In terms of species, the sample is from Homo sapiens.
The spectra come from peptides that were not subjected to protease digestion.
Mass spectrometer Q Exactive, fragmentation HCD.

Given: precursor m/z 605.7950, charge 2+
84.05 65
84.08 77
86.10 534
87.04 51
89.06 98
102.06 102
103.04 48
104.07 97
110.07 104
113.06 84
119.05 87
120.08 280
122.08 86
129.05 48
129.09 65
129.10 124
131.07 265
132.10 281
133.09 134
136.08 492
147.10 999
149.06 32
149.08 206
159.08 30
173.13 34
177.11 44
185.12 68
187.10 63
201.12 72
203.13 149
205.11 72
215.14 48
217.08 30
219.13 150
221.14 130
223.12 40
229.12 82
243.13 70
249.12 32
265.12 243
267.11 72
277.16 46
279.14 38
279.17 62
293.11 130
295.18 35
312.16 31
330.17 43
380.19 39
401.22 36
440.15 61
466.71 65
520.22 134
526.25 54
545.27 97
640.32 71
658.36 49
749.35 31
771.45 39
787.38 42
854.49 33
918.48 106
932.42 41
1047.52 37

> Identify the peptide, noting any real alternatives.
YEM[Oxidation]ILHEFL
ID confidence: near certain

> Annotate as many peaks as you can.
Imm-L/I	86.10
Imm-Y	136.08
y1	132.10
Imm-F	120.08
a2	265.12
b2	293.11
y7	918.48
Imm-H	110.07
Imm-E	102.06
y4	545.27
Imm-E-H2O	84.05
b7²⁺	466.71
y2	279.17
b3	440.15
y5	658.36
b7	932.42
internal LHE	380.19
y6	771.45
y8	1047.52

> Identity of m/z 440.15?
m/z 440.15 is due to b3, that is, the first 3 residues (YEM), charge 1+.

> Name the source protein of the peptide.
Vacuolar protein sorting-associated protein 41 homolog (VPS41, P49754), residues 461 to 469.

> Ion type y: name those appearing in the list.
y1, y2, y4, y5, y6, y7 and y8.

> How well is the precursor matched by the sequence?
The m/z should be 605.7943 in theory, so the error is +1.2 ppm.